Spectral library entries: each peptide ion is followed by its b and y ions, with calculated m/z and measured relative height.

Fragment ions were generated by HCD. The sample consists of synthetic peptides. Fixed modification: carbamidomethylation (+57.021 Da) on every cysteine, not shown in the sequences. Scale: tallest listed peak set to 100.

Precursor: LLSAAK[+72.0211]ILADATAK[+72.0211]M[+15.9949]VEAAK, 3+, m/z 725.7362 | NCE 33
145.097 11 y3++
147.113 58 y1
218.150 33 y2
227.175 79 b2
289.187 53 y3
314.207 35 b3
328.703 10 b6++
385.245 38 b4
418.230 52 y4
432.728 32 y7++
441.787 10 b8++
456.282 39 b5
468.247 16 y8++
477.305 4 b9++
517.298 47 y5
518.771 8 y9++
554.289 3 y10++
656.398 100 b6
664.333 70 y6
769.482 72 b7
864.450 93 y7
882.566 21 b8
935.487 74 y8
953.603 10 b9
1036.534 54 y9
1068.630 19 b10
1107.571 27 y10
1139.667 8 b11
1222.598 31 y11
1293.635 34 y12
1406.720 19 y13
1519.804 9 y14

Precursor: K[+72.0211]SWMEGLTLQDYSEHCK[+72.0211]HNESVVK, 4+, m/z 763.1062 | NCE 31
147.113 97 y1
173.128 100 y3++
246.181 27 y2
288.155 30 b2
338.186 9 y8+++
338.187 9 y6++
345.250 4 y3
406.717 10 y7++
432.282 17 y4
474.235 17 b3
509.240 2 y12+++
561.324 17 y5
655.320 4 y10++
675.367 17 y6
681.324 9 b11++
734.318 9 b5
791.339 11 b6
806.372 6 b13++
812.426 22 y7
902.392 8 b21+++
904.423 18 b7
921.423 66 y22+++
968.437 3 b23+++
1005.471 13 b8
1022.973 5 y16++
1118.555 2 b9
1188.025 2 b18++
1309.632 3 y10

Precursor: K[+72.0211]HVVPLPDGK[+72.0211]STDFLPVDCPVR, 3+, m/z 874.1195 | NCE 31
175.119 21 y1
186.124 2 y3++
317.190 5 b5++
323.652 1 y5++
338.182 32 b2
371.240 20 y3
437.251 46 b3
531.271 1 y4
536.319 100 b4
551.789 2 y9++
608.340 10 b10++
633.372 6 b5
651.856 8 b11++
746.456 63 b6
759.894 7 b13++
831.911 5 y14++
833.428 15 b14++
889.970 9 b15++
958.536 12 b8
1015.557 10 b9
1043.020 2 y18++
1102.571 1 y9
1215.673 22 b10
1302.705 4 b11
1665.848 1 b14